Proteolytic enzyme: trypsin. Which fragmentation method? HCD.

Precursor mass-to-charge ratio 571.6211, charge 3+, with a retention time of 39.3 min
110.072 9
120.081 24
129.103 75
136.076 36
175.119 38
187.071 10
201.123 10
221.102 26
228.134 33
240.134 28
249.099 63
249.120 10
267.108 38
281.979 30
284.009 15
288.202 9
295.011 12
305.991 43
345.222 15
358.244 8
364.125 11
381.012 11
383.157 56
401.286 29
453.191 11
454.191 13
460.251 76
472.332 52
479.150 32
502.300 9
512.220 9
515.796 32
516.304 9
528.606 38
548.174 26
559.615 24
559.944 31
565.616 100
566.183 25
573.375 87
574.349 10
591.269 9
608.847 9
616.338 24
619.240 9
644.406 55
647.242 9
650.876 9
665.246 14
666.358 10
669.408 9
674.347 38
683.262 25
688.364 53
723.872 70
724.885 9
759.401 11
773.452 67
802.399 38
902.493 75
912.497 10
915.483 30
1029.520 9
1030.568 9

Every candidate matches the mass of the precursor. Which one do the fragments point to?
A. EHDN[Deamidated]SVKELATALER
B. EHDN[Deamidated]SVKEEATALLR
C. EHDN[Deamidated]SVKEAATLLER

B, EHDN[Deamidated]SVKEEATALLR.

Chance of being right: 99%
Ions assigned: p-H2O+++ at 565.616 | y5 at 573.375 | y8 at 902.493 | y13++ at 723.872 | y7 at 773.452 | b2-H2O at 249.099 | y6 at 644.406 | y14+++ at 528.606 | y1 at 175.119 | b2 at 267.108 | b4-H2O at 479.150 | y9++ at 515.796 | y3 at 401.286 | b6 at 683.262 | b5-H2O at 566.183 | b6-H2O at 665.246 | b3-H2O at 364.125 | y12++ at 666.358 | y2 at 288.202 | H immonium at 110.072 | y11++ at 608.847